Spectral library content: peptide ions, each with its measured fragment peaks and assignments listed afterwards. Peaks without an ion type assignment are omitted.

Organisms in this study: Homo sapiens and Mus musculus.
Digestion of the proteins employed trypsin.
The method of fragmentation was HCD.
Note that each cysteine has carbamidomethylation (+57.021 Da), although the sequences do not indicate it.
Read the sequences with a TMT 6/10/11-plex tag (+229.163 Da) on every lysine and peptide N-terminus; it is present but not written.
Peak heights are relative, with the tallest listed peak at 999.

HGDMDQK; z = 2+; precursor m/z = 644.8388
{230.17, 757} tag ion
{339.23, 313} a1
{367.23, 999} b1
{376.27, 63} y1
{424.25, 21} b2
{487.31, 27} y2-NH3
{504.33, 184} y2
{539.28, 133} b3
{619.35, 19} y3
{670.31, 19} b4
{750.40, 96} y4
{785.34, 141} b5
{922.44, 120} y6
Est. probability: 99%

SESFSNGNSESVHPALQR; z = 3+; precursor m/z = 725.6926
{110.07, 257} imm H
{120.08, 52} imm F
{175.12, 143} y1
{199.07, 25} internal-ES-H2O
{202.08, 33} internal-SN
{217.08, 31} internal-ES
{230.17, 183} tag ion
{282.18, 31} internal-PAL
{286.15, 39} y2-NH3
{303.18, 51} y2
{317.20, 41} b1
{324.17, 40} internal-SVH
{361.21, 55} y6++
{399.24, 25} y3-NH3
{416.26, 32} y3
{446.24, 98} b2
{487.30, 58} y4
{515.26, 26} b3-H2O
{533.28, 156} b3
{567.32, 85} y5-NH3
{584.35, 999} y5
{652.34, 65} a4
{662.33, 39} b4-H2O
{680.34, 241} b4
{720.02, 28} precursor-NH3+++
{721.41, 317} y6
{749.36, 58} b5-H2O
{767.37, 139} b5
{820.47, 92} y7
{881.42, 103} b6
{907.51, 163} y8
{938.44, 131} b7
{1035.45, 38} b8-NH3
{1036.54, 67} y9
{1052.48, 63} b8
{1123.59, 47} y10
{1268.55, 45} b10
{1337.58, 72} b11-H2O
{1355.59, 94} b11
{1436.66, 37} b12-H2O
Est. probability: 99%